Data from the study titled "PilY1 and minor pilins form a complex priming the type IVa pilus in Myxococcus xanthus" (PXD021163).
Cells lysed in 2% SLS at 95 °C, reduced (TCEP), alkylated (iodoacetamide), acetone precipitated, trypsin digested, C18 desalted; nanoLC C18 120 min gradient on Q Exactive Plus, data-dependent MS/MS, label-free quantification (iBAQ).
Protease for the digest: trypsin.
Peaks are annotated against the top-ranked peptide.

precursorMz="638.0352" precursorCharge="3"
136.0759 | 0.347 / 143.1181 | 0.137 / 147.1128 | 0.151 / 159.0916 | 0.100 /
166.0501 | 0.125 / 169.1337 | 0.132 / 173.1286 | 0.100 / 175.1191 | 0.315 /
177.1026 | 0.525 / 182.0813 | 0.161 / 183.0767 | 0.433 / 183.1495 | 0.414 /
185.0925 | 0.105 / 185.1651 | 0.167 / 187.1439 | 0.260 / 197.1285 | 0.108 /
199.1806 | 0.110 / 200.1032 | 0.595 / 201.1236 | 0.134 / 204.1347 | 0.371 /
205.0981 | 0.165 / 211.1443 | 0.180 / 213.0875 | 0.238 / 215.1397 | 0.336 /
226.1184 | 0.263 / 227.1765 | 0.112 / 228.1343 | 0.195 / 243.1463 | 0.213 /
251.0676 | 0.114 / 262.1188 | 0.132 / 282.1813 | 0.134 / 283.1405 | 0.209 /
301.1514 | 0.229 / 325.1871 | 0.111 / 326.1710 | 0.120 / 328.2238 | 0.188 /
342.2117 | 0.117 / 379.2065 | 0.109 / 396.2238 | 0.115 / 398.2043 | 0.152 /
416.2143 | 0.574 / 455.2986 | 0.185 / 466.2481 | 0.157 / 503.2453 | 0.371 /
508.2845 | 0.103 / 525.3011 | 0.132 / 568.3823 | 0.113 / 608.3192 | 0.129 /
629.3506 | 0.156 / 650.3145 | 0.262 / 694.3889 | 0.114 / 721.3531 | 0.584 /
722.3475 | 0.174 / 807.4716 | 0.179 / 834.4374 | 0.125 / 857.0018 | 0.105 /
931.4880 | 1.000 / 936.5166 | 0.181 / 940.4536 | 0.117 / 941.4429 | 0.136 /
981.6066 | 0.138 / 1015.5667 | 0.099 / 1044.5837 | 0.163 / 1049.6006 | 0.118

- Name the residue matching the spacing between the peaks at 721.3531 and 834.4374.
  The two peaks differ by 113.0843; this matches leucine or isoleucine (L/I), residue mass 113.0841.

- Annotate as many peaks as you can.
  y1 +K 147.1128; y2 +G 204.1347; y4 +PD 416.2143; y5 +S 503.2453; y6 +F 650.3145; y7 +A 721.3531; y8 +I 834.4374; y9 +P 931.4880; y9(2+) 466.2481; y16(2+) 857.0018; b2 +AQ 200.1032; b3 +T 301.1514; b9 981.6066; y4-18 398.2043; b2-17 183.0767; b3-18 283.1405; b4-18 396.2238; int LP-28 183.1495; int SP 185.0925; int TL-28 187.1439; int TL-18 197.1285; int LL-28 199.1806; int LP 211.1443; int PD 213.0875; int TL 215.1397; int LL 227.1765; int NK 243.1463; int PIA 282.1813; int TLL 328.2238; int VNK 342.2117; int LVNK 455.2986

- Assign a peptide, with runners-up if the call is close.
  AQTLLVNKLPIAFSPDGK
Reliability: 99%
Likely co-fragmented peptide: LNLELSVGLYR (2+, m/z 638.87): y1 175.1191; b2 228.1343; y4 508.2845; y6 694.3889; y7 807.4716; y8 936.5166; y9 1049.6006